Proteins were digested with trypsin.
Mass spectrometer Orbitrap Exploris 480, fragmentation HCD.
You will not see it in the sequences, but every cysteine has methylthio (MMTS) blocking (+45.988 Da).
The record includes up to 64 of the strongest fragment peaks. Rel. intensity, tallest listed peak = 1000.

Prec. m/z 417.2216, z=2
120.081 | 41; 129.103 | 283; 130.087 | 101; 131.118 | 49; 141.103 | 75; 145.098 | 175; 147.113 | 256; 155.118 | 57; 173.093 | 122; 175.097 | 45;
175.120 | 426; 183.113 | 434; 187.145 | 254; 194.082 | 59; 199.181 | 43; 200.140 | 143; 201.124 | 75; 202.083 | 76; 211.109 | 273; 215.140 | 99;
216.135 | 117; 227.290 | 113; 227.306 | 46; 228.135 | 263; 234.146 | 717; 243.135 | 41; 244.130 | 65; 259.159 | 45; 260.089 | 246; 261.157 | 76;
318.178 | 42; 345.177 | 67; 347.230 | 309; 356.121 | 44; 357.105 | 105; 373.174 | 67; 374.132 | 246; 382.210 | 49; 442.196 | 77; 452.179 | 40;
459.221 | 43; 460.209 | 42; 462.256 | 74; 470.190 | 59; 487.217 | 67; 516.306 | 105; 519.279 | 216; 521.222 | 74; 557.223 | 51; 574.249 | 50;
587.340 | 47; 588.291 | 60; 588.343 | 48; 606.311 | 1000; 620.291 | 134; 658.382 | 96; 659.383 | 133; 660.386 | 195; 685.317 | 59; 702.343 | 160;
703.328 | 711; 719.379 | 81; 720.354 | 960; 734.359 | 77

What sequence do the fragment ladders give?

Precursor m/z 417.2216 at 2+ works out to 832.429 Da neutral mass.

Reading from the C-terminal end, the y series starts at water plus a proton (19.018):
y1 147.113: +128.095 = K
y2 234.146: +87.033 = S
y3 347.230: +113.084 = L/I
y4 462.256: +115.026 = D
y5 519.279: +57.023 = G
y6 606.311: +87.032 = S
y7 720.354: +114.043 = N
What is left from the last y ion to MH+: 113.08 = L/I

b series, reading in from the N-terminus, initial value a proton (1.007):
b2 228.135: +227.128 = perhaps A + R, or L/I + N, or Q + V (order unknown)
b 487.217: +259.082 = perhaps M + Q (order unknown)
Last b -> MH+ - H2O (whole peptide): 328.21 = an unassigned stretch

The peptide that matches is LNSGDISK, with a calculated mass of 832.429 Da. These steps cannot tell L from I.

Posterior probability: 99%
Ion assignments: y1-H2O at 129.10, y1-NH3 at 130.09, y1 at 147.11, int(IS-H2O) at 183.11, a2 at 200.14, int(IS) at 201.12, int(NS) at 202.08, b2-NH3 at 211.11, y2-H2O at 216.14, b2 at 228.14, y2 at 234.15, int(SGD) at 260.09, y3 at 347.23, int(SGDI) at 373.17, int(NSGD) at 374.13, a5 at 459.22, y4 at 462.26, b5-NH3 at 470.19, b5 at 487.22, y5 at 519.28, y6 at 606.31, y7-H2O at 702.34, y7-NH3 at 703.33, y7 at 720.35